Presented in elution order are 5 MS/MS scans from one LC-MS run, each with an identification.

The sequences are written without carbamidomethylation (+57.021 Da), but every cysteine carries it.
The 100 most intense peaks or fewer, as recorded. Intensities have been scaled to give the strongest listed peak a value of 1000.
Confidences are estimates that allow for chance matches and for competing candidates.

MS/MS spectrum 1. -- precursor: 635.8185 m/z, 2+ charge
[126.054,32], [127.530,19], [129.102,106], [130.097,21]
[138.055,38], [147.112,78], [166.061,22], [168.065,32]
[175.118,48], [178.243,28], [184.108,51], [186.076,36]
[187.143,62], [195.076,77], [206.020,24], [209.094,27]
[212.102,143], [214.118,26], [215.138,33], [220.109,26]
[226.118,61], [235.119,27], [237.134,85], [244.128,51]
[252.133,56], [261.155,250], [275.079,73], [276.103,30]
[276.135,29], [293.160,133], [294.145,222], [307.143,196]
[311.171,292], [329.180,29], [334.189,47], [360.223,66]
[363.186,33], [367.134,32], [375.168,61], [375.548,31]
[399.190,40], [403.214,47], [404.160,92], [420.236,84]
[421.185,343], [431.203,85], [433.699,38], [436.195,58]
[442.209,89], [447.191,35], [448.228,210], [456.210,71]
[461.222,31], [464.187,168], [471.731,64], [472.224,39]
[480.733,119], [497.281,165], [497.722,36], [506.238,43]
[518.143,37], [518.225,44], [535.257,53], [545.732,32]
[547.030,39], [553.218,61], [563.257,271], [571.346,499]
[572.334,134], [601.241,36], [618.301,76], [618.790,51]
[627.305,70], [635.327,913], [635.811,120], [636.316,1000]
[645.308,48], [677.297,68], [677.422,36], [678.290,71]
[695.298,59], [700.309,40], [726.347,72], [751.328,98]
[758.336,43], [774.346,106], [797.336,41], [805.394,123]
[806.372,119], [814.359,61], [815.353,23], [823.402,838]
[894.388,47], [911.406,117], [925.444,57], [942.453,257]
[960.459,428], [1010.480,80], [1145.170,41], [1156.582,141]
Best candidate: NPVHPNDHVNK (prob. 99%)
Ions assigned: y1-H2O 129.102, y1 147.112, a2 184.108, b2-NH3 195.076, b2 212.102, int VN 214.118, int HP 235.119, int VH 237.134, y2-NH3 244.128, y2 261.155, b3-H2O 293.160, b3-NH3 294.145, b3 311.171, int PVH 334.189, y3 360.223, int NDH 367.134, a4 420.236, b4-NH3 431.203, b4 448.228, b8++ 456.210, int HPND 464.187, y8-H2O++ 471.731, y8-NH3++ 472.224, y8++ 480.733, y4 497.281, int PNDHV 563.257, prec-NH3++ 627.305, int PNDHVN 677.297, y6 726.347, b7 774.346, y7-H2O 805.394, y7-NH3 806.372, y7 823.402, b8-NH3 894.388, b8 911.406, y8-H2O 942.453, y8 960.459, b9 1010.480, y10 1156.582

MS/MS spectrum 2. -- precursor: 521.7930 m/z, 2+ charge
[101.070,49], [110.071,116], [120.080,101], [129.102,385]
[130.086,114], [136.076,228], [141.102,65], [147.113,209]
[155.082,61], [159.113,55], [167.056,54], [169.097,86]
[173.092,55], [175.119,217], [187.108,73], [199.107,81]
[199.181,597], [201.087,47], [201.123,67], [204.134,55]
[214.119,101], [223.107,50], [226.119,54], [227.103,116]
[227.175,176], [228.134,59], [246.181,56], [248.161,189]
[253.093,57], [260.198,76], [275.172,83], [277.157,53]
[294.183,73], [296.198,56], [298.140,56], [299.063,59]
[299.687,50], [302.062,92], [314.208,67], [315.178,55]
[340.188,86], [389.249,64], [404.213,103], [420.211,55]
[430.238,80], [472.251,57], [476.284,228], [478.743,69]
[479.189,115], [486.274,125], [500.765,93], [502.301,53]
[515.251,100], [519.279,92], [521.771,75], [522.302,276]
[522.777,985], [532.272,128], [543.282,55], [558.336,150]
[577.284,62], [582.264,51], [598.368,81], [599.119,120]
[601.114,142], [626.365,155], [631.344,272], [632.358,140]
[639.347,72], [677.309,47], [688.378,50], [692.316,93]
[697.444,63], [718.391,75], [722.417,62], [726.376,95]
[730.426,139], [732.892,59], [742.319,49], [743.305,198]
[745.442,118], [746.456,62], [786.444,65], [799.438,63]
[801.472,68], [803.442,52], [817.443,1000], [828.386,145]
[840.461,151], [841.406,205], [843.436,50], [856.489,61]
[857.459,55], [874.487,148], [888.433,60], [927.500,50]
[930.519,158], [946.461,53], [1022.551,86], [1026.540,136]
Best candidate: APELLVGDTK (prob. 90%)
Ions assigned: y1-H2O 129.102, y1-NH3 130.086, a2 141.102, y1 147.113, b2 169.097, y2 248.161, b3 298.140, y4 420.211, y9++ 486.274, y5 519.279, y6 632.358, y7 745.442, y8-NH3 857.459, y8 874.487

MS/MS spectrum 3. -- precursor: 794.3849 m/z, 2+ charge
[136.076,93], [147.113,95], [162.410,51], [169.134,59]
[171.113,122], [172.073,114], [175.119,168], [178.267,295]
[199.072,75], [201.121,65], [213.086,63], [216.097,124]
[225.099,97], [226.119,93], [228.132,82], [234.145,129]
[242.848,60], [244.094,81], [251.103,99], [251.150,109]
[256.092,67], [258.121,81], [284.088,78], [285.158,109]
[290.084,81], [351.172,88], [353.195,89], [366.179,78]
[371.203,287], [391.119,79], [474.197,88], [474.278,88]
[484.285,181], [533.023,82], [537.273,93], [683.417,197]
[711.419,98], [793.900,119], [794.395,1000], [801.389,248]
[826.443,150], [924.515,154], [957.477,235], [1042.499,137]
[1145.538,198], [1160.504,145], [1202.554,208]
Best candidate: IGNTGGMMDNILHSK (prob. 99%)
Ions assigned: y1 147.113, b2 171.113, int TGG 216.097, y2 234.145, b3 285.158, y3-H2O 353.195, y3 371.203, y4 484.285, y6 711.419, y7 826.443, y8 957.477, y10 1145.538, y11 1202.554

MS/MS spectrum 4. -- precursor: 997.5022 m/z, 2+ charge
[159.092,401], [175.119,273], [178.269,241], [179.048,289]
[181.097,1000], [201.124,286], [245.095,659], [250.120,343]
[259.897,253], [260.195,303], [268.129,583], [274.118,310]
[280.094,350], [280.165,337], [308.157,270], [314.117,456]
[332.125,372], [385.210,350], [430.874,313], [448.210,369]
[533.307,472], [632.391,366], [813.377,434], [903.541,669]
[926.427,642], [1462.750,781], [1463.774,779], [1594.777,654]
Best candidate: M[Oxidation]PSLSPTMTEGTIVSWLK (prob. 90%)
Ions assigned: immonium W 159.092, b2-CH4SO 181.097, b2 245.095, y2 260.195, b3-CH4SO 268.129, b3-H2O 314.117, b3 332.125, y4 533.307, y13 1462.750

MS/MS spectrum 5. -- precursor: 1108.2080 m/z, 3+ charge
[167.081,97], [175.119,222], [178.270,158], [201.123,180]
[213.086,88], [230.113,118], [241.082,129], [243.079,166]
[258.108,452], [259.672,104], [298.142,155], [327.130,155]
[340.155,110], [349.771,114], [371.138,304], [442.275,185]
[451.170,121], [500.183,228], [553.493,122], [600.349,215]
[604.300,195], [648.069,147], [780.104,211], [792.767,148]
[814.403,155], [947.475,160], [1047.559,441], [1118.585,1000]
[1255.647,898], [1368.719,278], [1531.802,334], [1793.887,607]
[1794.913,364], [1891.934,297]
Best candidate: EMQEVETNLQEVVFDYLHATAFQGTPLGR (prob. 90%)
Ions assigned: y1 175.119, int QE-CO 230.113, b2-H2O 243.079, int QE 258.108, b3-H2O 371.138, y4 442.275, b4-H2O 500.183, y6 600.349, y10 1047.559, y11 1118.585, y12 1255.647, y13 1368.719, y14 1531.802, y16 1793.887

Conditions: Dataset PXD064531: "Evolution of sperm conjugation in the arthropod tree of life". The study traces how sperm conjugation evolved across arthropods and uses comparative proteomics of spermatostyles (sperm conjugate structures) from true bugs to test for molecular convergence with beetles. Spermatostyles pooled from several males were prepared in two replicate samples per species, each split into four gel slices. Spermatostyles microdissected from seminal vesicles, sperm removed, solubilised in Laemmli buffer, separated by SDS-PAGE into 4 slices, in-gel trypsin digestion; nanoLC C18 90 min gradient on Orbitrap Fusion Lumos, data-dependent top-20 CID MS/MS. The sample: organism: Lepyronia quadrangularis; material: spermatostyles (pooled from several males); extract: SDS-PAGE gel slice, in-gel tryptic digest; fraction: gel slice 2. Proteolysis was carried out with trypsin. Mass spectrometer used: Orbitrap Fusion Lumos.